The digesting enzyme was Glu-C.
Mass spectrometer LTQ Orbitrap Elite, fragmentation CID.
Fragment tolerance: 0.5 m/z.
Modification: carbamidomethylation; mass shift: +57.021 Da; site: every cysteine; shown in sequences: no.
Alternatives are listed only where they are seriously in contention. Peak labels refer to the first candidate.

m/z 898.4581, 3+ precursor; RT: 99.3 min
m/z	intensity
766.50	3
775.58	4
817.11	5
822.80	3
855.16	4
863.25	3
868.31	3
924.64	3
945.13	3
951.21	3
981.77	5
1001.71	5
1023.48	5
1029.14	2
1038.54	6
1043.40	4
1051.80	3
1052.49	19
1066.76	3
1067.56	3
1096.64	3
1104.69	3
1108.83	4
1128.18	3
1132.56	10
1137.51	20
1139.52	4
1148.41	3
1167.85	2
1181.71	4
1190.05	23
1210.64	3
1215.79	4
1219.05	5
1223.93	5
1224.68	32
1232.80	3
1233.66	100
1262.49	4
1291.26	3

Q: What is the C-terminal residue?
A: Leucine or isoleucine [L/I].

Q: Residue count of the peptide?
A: Residue count: 25.

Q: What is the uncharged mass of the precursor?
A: 2692.352 Da, where the mass equals 3 times (m/z − 1.00728).

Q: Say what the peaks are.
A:
* 1096.64 = y10
* 1137.51 = y21++
* 1132.56 = b21++
* 1190.05 = b22++
* 1052.49 = b10-H2O or y19++

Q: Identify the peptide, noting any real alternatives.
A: LGSYGLTNYTQTKAVHINLGMDSPI (confidence 0.99)

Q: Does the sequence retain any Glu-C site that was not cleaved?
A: None.

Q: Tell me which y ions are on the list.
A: y10 and y21.